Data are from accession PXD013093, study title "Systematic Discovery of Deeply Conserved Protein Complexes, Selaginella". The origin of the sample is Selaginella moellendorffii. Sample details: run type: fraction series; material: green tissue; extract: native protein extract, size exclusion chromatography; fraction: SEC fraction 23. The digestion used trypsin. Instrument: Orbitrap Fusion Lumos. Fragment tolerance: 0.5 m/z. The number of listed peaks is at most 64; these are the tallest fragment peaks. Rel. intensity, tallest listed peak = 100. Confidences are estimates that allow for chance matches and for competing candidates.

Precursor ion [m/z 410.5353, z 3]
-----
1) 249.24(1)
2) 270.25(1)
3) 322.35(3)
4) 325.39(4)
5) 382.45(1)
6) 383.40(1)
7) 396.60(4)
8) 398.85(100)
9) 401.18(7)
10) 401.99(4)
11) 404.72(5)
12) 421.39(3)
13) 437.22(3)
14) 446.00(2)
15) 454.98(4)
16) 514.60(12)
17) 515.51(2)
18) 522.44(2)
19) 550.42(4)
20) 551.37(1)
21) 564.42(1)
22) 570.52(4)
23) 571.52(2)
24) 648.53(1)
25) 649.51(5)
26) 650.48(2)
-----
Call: RDEYGSTVFR
Match confidence: very high, 99%
Formula: C53H80N16O18; Calculated monoisotopic mass: 1228.5836 Da; Intensity explained: 9%; Backbone bonds with an ion: 3 of 9; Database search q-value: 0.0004; Precursor neutral mass: 1228.584 Da; Residues the ladder does not order: R1-E3, Y4-T7, F9-R10
Peak identities: 322.35 (y2+), 421.39 (y3+), 401.18 (b3+), 454.98 (b8++)